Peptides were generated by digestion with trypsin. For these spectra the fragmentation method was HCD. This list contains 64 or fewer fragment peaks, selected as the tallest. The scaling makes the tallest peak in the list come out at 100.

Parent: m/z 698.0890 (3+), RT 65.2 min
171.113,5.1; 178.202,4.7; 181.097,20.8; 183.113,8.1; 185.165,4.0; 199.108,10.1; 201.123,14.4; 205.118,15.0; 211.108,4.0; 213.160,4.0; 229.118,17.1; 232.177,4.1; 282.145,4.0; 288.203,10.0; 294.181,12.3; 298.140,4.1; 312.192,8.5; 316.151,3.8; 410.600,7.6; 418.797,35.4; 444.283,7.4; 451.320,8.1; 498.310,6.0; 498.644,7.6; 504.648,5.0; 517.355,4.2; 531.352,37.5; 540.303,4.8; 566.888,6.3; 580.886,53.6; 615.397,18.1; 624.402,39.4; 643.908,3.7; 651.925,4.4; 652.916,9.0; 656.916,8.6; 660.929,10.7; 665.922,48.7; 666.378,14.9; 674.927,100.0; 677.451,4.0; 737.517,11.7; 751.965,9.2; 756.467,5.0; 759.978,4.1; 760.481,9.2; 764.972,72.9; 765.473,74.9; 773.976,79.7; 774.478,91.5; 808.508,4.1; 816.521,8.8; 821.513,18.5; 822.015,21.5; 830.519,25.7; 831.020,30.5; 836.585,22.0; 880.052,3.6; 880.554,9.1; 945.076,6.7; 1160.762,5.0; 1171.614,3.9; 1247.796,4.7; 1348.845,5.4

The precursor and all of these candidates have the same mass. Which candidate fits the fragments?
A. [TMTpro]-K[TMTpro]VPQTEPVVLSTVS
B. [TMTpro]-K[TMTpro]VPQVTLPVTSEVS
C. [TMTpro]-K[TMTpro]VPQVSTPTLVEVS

It is C, [TMTpro]-K[TMTpro]VPQVSTPTLVEVS.

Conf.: very strong, 99%
Peak assignments: 171.113 is int. TP-CO; 181.097 is int. TP-H2O; 185.165 is int. LV-CO; 199.108 is int. TP; 201.123 is int. VE-CO; 205.118 is y(2)+; 211.108 is int. VE-H2O; 213.160 is int. LV; 229.118 is int. VE; 294.181 is int. PTL-H2O; 312.192 is int. PTL; 316.151 is y(3)-H2O+; 418.797 is b(2)++; 531.352 is b(4)++; 540.303 is int. PTLVE; 580.886 is b(5)++; 615.397 is b(6)-H2O++; 624.402 is b(6)++; 665.922 is b(7)-H2O++; 674.927 is b(7)++; 737.517 is b(1)+; 764.972 is b(9)-H2O++; 765.473 is b(9)-H2O++ M+1; 773.976 is b(9)++; 774.478 is b(9)++ M+1; 821.513 is b(10)-H2O++; 822.015 is b(10)-H2O++ M+1; 830.519 is b(10)++; 831.020 is b(10)++ M+1; 836.585 is b(2)+; 880.052 is b(11)++; 1160.762 is b(5)+; 1247.796 is b(6)+; 1348.845 is b(7)+